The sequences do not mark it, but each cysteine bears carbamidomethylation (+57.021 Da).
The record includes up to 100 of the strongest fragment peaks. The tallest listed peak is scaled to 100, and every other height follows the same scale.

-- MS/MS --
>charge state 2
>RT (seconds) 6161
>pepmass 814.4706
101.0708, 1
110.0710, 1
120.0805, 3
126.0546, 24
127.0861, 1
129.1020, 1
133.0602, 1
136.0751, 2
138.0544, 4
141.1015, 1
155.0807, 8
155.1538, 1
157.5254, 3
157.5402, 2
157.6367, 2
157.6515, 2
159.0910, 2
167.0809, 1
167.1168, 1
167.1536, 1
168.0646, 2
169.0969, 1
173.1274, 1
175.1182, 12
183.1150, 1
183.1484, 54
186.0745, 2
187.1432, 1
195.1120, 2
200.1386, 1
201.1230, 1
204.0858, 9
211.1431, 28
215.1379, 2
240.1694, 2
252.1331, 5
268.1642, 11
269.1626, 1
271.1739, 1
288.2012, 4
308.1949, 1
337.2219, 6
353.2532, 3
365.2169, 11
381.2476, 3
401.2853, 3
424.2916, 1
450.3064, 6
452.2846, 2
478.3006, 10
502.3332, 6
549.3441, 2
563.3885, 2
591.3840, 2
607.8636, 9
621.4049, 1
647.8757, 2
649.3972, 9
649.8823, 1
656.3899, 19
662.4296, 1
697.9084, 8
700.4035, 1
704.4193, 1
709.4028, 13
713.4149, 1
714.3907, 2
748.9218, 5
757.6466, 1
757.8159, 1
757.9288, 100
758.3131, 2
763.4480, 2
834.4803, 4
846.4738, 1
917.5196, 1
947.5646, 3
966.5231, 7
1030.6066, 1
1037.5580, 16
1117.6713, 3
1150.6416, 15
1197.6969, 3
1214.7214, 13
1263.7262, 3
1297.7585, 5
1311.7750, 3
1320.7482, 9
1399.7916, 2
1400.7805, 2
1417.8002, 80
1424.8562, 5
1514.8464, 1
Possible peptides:
1. LPPGLLAN(+203.08)FTLLR - 0.90
PTMs: an N-acetylhexosamine on N8
Theoretical neutral mass: 1626.9345 Da
Matched intensity: 72%
Cleavages seen: 12 of 12
Protein match: Leucine-rich alpha-2-glycoprotein (LRG1, P02750)
Protein's organism: Homo sapiens
Neutral mass: 1626.927 Da
Order taken from the database: none
Assignments:
  175.1182 y1
  288.2012 y2
  401.2853 y3
  502.3332 y4
  649.3972 y5
  966.5231 y6
  1037.5580 y7
  1150.6416 y8
  1263.7262 y9
  1320.7482 y10
  1417.8002 y11
  709.4028 y11^2+
  1514.8464 y12
  757.9288 y12^2+
  211.1431 b2
  308.1949 b3
  365.2169 b4
  478.3006 b5
  591.3840 b6
  271.1739 y2-NH3
  1399.7916 y11-H2O
  1400.7805 y11-NH3
  700.4035 y11-H2O^2+
  748.9218 y12-H2O^2+
  183.1484 a2
  337.2219 a4
  450.3064 a5
  563.3885 a6
  127.0861 int(PG-CO)
  155.0807 int(PG)
  167.1168 int(PP-CO)
  187.1432 int(TL-CO)
  195.1120 int(PP)
  215.1379 int(TL)
  252.1331 int(PPG)
  268.1642 int(PGL)
  381.2476 int(PGLL)
  452.2846 int(PGLLA)
  120.0805 F immonium

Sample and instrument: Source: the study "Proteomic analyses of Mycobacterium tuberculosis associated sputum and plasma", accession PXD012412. The study covers Mycobacterium tuberculosis and Homo sapiens. The protein sample was treated with trypsin for digestion. Instrument: Q Exactive; fragmentation: HCD.